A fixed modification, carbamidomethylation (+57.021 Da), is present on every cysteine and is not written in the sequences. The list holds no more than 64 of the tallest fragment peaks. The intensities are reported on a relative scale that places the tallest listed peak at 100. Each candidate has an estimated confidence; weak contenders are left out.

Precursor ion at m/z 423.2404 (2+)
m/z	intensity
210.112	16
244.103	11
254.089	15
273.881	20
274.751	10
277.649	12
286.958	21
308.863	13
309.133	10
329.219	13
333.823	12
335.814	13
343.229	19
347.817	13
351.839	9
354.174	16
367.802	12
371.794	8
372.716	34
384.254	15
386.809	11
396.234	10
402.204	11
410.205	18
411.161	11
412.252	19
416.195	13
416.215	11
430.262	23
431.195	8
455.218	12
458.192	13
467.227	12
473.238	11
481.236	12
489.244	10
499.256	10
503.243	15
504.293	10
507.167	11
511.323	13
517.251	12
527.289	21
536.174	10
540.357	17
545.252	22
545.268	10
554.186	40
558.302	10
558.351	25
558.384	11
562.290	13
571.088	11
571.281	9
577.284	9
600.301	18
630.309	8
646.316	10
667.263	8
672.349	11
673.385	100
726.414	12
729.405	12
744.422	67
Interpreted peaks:
mz,ion
343.23,y3
430.26,y4
558.35,y5
673.39,y6
744.42,y7
372.72,y7 2+
416.22,b4
503.24,b5
600.30,b6
412.25,y4-H2O
540.36,y5-H2O
726.41,y7-H2O
Candidates, best first:
1. TADKSPVK - 99%
Mass error: +1.0 ppm | Intensity explained: 35% | Source protein: Ribonuclease H (rnhA, B8H4W7) | Location: 92-99 | Protein's organism: Caulobacter vibrioides | Observed mass: 844.466 Da

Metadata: The specimen is from Caulobacter vibrioides NA1000. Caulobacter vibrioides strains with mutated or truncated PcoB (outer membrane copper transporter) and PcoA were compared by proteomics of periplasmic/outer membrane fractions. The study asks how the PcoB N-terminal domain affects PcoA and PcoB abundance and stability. Experimental condition: strain: NA1000; medium: PYE. Protein digestion was performed with trypsin. Spectra were acquired on timsTOF Pro.